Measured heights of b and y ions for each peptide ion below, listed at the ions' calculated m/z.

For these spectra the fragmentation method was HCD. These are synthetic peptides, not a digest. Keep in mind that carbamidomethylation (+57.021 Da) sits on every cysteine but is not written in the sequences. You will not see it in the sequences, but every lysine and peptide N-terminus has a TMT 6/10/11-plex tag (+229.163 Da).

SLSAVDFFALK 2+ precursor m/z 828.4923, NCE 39
	[317.202]=640 <b1>
	[376.276]=950 <y1>
	[430.286]=430 <b2>
	[489.360]=450 <y2>
	[517.318]=560 <b3>
	[560.397]=440 <y3>
	[570.337]=110 <y8²⁺>
	[588.355]=590 <b4>
	[687.424]=310 <b5>
	[707.465]=250 <y4>
	[802.451]=1000 <b6>
	[854.534]=440 <y5>
	[949.519]=320 <b7>
	[969.561]=220 <y6>
	[1068.629]=160 <y7>
	[1096.588]=230 <b8>
	[1139.666]=100 <y8>
	[1167.625]=220 <b9>
	[1226.698]=130 <y9>
	[1280.709]=70 <b10>
	[1339.782]=40 <y10>

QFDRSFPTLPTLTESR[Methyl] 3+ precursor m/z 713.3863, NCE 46
	[120.081]=930 <F immonium>
	[189.135]=790 <y1>
	[276.167]=1000 <y2>
	[358.229]=610 <b1>
	[388.716]=290 <b4²⁺>
	[405.209]=110 <y3>
	[409.224]=20 <y7²⁺>
	[432.232]=100 <b5²⁺>
	[505.297]=180 <b2>
	[505.766]=90 <b6²⁺>
	[506.257]=210 <y4>
	[554.293]=100 <b7²⁺>
	[604.817]=240 <b8²⁺>
	[619.341]=230 <y5>
	[620.324]=590 <b3>
	[638.351]=80 <y11²⁺>
	[661.359]=130 <b9²⁺>
	[709.885]=40 <b10²⁺>
	[720.389]=210 <y6>
	[759.917]=40 <y13²⁺>
	[760.409]=140 <b11²⁺>
	[776.425]=30 <b4>
	[817.441]=390 <y7>
	[930.525]=60 <y8>
	[1010.526]=40 <b6>
	[1031.573]=40 <y9>
	[1128.626]=80 <y10>
	[1208.626]=40 <b8>
	[1321.710]=30 <b9>
	[1362.726]=20 <y12>

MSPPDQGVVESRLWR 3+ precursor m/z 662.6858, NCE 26
	[175.119]=182 <y1>
	[359.211]=182 <y5²⁺>
	[361.211]=91 <b1>
	[448.243]=91 <b2>
	[615.341]=1000 <y10²⁺>
	[757.375]=455 <b5>
	[769.907]=91 <y13²⁺>
	[813.430]=182 <b13²⁺>
	[906.469]=182 <b14²⁺>

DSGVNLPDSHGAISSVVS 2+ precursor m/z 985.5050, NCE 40
	[205.118]=20 <y2>
	[345.197]=290 <b1>
	[432.229]=80 <b2>
	[489.251]=230 <b3>
	[588.319]=320 <b4>
	[626.312]=320 <b10²⁺>
	[654.823]=930 <b11²⁺>
	[690.341]=540 <b12²⁺>
	[702.362]=1000 <b5>
	[746.883]=120 <b13²⁺>
	[790.399]=30 <b14²⁺>
	[815.446]=790 <b6>
	[833.915]=10 <b15²⁺>
	[883.450]=10 <b16²⁺>
	[912.499]=20 <b7>
	[1027.526]=330 <b8>
	[1114.558]=250 <b9>

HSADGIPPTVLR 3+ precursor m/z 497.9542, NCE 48
	[175.119]=610 <y1>
	[184.118]=150 <b1²⁺>
	[227.634]=240 <b2²⁺>
	[263.153]=50 <b3²⁺>
	[288.203]=120 <y2>
	[293.190]=180 <y5²⁺>
	[320.666]=190 <b4²⁺>
	[341.716]=50 <y6²⁺>
	[349.177]=80 <b5²⁺>
	[367.229]=1000 <b1>
	[387.271]=170 <y3>
	[454.261]=430 <b2>
	[488.319]=430 <y4>
	[525.298]=150 <b3>
	[585.372]=900 <y5>
	[640.325]=760 <b4>
	[682.425]=490 <y6>
	[697.347]=510 <b5>
	[810.431]=10 <b6>

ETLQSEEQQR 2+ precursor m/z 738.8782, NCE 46
	[175.119]=990 <y1>
	[303.178]=190 <y2>
	[359.213]=890 <b1>
	[431.236]=410 <y3>
	[460.260]=1000 <b2>
	[560.279]=320 <y4>
	[573.345]=720 <b3>
	[689.321]=80 <y5>
	[701.403]=570 <b4>
	[776.353]=160 <y6>
	[788.435]=270 <b5>
	[904.412]=70 <y7>
	[917.478]=200 <b6>
	[1017.496]=80 <y8>
	[1046.520]=80 <b7>
	[1118.544]=130 <y9>
	[1174.579]=20 <b8>

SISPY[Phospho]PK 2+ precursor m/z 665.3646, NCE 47
	[317.202]=930 <b1>
	[376.276]=220 <y1>
	[407.209]=30 <y4²⁺>
	[430.286]=340 <b2>
	[473.328]=1000 <y2>
	[517.318]=320 <b3>
	[614.371]=20 <b4>
	[716.358]=30 <y3>
	[813.411]=80 <y4>
	[857.401]=20 <b5>
	[900.443]=20 <y5>

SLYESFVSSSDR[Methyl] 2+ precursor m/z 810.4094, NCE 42
	[189.135]=1000 <y1>
	[304.162]=40 <y2>
	[317.202]=600 <b1>
	[391.194]=30 <y3>
	[406.201]=40 <y7²⁺>
	[430.286]=370 <b2>
	[478.226]=50 <y4>
	[565.258]=80 <y5>
	[593.350]=200 <b3>
	[664.326]=40 <y6>
	[722.392]=240 <b4>
	[809.424]=260 <b5>
	[811.394]=90 <y7>
	[898.427]=100 <y8>
	[956.493]=100 <b6>
	[1027.469]=30 <y9>
	[1055.561]=30 <b7>
	[1190.532]=50 <y10>
	[1303.616]=20 <y11>
	[1431.684]=20 <b11>

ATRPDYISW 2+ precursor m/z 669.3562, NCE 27
	[205.097]=110 <y1>
	[292.129]=280 <y2>
	[301.207]=30 <b1>
	[385.722]=1000 <b5²⁺>
	[467.253]=240 <b6²⁺>
	[523.795]=300 <b7²⁺>
	[558.356]=30 <b3>
	[567.311]=390 <b8²⁺>
	[568.277]=30 <y4>
	[770.436]=110 <b5>
	[780.356]=60 <y6>
	[933.499]=60 <b6>
	[1037.505]=60 <y8>
	[1046.583]=190 <b7>
	[1133.615]=100 <b8>

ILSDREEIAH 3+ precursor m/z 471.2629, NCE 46
	[156.077]=1000 <y1>
	[227.114]=110 <y2>
	[343.254]=290 <b1>
	[407.753]=150 <b5²⁺>
	[456.338]=200 <b2>
	[472.274]=70 <b6²⁺>
	[536.795]=190 <b7²⁺>
	[543.370]=90 <b3>
	[658.397]=230 <b4>
	[1072.584]=20 <b7>

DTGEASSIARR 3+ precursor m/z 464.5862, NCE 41
	[166.114]=10 <y2²⁺>
	[175.119]=1000 <y1>
	[201.632]=30 <y3²⁺>
	[258.174]=50 <y4²⁺>
	[301.690]=70 <y5²⁺>
	[331.220]=30 <y2>
	[345.197]=260 <b1>
	[380.725]=260 <y7²⁺>
	[402.257]=110 <y3>
	[445.246]=30 <y8²⁺>
	[446.245]=200 <b2>
	[473.757]=70 <y9²⁺>
	[503.266]=710 <b3>
	[524.281]=370 <y10²⁺>
	[602.373]=70 <y5>
	[609.320]=100 <b10²⁺>
	[632.309]=980 <b4>
	[689.405]=70 <y6>
	[703.346]=260 <b5>
	[760.442]=40 <y7>
	[790.378]=110 <b6>
	[877.410]=90 <b7>
	[946.506]=20 <y9>
	[1061.531]=20 <b9>